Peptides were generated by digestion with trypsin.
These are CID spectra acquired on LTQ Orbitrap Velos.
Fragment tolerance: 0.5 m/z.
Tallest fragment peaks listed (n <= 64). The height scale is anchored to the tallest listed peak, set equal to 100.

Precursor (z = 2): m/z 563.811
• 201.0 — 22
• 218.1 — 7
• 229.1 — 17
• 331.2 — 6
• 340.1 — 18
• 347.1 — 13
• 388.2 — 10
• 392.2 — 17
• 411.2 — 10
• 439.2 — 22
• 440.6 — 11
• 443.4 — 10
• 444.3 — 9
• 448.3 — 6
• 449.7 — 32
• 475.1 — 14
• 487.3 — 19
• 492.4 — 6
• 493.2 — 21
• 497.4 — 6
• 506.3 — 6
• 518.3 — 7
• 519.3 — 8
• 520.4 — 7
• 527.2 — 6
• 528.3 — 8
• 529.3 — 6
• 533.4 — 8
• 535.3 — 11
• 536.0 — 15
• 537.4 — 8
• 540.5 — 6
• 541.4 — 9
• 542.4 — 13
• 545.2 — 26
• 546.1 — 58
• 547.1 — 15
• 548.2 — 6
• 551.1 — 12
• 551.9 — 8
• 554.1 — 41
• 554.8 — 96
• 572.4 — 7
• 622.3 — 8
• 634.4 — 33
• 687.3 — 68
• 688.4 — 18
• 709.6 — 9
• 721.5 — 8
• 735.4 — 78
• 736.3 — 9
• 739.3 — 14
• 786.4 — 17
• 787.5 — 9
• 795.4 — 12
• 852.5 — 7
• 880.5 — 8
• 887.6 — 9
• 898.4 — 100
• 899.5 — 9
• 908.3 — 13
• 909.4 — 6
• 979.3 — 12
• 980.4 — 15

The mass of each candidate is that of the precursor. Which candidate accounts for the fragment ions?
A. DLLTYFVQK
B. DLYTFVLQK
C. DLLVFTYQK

B. How many b and y ions match? 7 for A, 13 for B and 6 for C.

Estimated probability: 0.99
Labelled peaks: y3 +LQK = 388.2 | y4 +V = 487.3 | y5 +F = 634.4 | y6 +T = 735.4 | y7 +Y = 898.4 | y7++ = 449.7 | y8++ +L = 506.3 | b2 +DL = 229.1 | b3 +Y = 392.2 | b4 +T = 493.2 | b6 +FV = 739.3 | b7 +L = 852.5 | b8 +Q = 980.4 | y7-H2O = 880.5 | y8-H2O++ = 497.4 | b5-H2O = 622.3 | a2 = 201.0 | prec-H2O++ = 554.8 | y6 isotope = 736.3 | y7 isotope = 899.5